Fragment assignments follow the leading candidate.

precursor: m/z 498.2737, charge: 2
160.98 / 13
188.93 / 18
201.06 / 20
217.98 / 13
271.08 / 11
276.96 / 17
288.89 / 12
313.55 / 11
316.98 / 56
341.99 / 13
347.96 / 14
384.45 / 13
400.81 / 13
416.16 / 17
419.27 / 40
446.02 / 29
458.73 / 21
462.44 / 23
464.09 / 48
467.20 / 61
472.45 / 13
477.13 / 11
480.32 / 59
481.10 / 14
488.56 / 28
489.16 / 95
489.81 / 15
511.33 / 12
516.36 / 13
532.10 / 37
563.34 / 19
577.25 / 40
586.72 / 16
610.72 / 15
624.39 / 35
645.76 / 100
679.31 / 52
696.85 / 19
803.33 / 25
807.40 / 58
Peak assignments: 419.27 y3+ +MLR, 532.10 y4+ +I, 679.31 y5+ +F, 807.40 y7+ +GA, 188.93 b2+ +TS, 316.98 b4+ +GA, 464.09 b5+ +F, 577.25 b6+ +I, 271.08 y2-NH3+, 446.02 b5-H2O+, 803.33 b8-H2O+, 160.98 a2+, 217.98 a3+, 489.16 prec-H2O++
Match: TSGAFIMLR, probability 99%
Modifications: none | Mass error: +5.9 ppm | Share of listed intensity explained: 47% | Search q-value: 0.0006 | Observed mass: 994.533 Da

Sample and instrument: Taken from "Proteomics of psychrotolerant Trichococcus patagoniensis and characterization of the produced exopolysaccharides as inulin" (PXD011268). The sample derives from Trichococcus patagoniensis. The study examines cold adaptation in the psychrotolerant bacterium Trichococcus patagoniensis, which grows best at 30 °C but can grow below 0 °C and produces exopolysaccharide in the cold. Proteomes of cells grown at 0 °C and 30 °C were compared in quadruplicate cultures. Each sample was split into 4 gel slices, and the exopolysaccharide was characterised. Experimental condition: strain: DSM 18806T; material: cells; treatment: growth at 30 °C; extract: French press lysate, in-gel tryptic digest; fraction: gel slice c. The proteins underwent trypsin digestion. The spectra come from LTQ Orbitrap, and fragmentation was by CID. Fragments were measured at unit resolution, so match them within 0.5 m/z.